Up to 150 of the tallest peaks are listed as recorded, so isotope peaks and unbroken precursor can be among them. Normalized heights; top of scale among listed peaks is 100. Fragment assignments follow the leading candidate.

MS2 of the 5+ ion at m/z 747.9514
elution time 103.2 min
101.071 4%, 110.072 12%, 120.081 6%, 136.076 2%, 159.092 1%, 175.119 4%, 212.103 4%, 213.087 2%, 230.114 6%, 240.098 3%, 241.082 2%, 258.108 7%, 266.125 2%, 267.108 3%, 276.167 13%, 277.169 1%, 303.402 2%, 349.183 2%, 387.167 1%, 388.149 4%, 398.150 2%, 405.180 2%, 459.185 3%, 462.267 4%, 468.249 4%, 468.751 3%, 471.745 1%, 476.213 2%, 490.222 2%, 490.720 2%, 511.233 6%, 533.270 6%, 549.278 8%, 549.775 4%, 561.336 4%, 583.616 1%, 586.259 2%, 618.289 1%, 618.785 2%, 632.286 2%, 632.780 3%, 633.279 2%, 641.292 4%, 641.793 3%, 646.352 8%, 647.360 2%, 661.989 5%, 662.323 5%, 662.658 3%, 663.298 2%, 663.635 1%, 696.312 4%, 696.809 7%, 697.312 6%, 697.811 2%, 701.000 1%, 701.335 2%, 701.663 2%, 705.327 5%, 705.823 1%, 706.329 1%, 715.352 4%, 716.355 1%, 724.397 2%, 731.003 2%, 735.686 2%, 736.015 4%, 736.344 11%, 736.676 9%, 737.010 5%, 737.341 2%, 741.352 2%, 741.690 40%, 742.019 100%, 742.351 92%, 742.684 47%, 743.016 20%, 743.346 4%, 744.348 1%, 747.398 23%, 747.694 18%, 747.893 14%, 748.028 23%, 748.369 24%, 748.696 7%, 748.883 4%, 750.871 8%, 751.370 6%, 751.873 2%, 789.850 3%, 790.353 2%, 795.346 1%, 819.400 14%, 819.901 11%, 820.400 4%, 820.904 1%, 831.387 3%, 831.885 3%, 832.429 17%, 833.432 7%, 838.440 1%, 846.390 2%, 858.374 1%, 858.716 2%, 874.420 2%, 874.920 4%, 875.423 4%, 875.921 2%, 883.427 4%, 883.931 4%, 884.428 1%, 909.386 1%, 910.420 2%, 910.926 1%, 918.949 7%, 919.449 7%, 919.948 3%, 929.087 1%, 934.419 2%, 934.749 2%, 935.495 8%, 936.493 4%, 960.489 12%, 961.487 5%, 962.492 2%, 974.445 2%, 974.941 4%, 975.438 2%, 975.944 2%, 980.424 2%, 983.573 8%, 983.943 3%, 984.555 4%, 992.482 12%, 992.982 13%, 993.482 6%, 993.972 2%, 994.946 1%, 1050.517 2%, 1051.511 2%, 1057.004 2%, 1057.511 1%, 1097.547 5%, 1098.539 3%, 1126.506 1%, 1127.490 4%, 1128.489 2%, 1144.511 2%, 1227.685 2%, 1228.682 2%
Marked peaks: nothing assigned
Candidate: none found

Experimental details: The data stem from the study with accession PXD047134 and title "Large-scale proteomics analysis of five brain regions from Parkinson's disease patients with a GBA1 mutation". The analysed material came from Homo sapiens. Sample details: material: brain tissue; clinical group: idiopathic Parkinson's disease. Digest: trypsin. For these measurements the instrument was Q Exactive HF and fragmentation was done by HCD.